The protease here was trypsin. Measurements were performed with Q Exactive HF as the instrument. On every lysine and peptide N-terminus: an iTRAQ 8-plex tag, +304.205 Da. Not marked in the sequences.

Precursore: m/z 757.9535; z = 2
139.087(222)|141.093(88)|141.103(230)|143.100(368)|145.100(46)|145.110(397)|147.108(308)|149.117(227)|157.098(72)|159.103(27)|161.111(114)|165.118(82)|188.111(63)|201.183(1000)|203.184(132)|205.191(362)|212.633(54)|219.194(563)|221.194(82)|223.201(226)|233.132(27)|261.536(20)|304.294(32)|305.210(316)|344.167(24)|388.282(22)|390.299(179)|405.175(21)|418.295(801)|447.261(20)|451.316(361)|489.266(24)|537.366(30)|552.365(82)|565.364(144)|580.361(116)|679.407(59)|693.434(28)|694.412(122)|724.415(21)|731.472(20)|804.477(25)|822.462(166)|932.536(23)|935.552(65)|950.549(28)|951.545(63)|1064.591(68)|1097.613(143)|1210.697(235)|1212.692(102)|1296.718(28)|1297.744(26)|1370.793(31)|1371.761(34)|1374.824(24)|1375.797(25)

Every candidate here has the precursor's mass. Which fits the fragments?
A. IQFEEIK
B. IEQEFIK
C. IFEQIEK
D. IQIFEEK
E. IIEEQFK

C, which is IFEQIEK. A count of matched b and y ions gives 6 for A, 4 for B, 11 for C, 6 for D and 4 for E.

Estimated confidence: very strong
Labelled peaks:
y1	451.32
y2	580.36
y3	693.43
y5	950.55
y6	1097.61
b1	418.30
b2	565.36
b3	694.41
b4	822.46
b5	935.55
b6	1064.59
y4-NH3	804.48
y5-H2O	932.54
a1	390.30
a2	537.37
int. FEQ	405.18
whole tag	305.21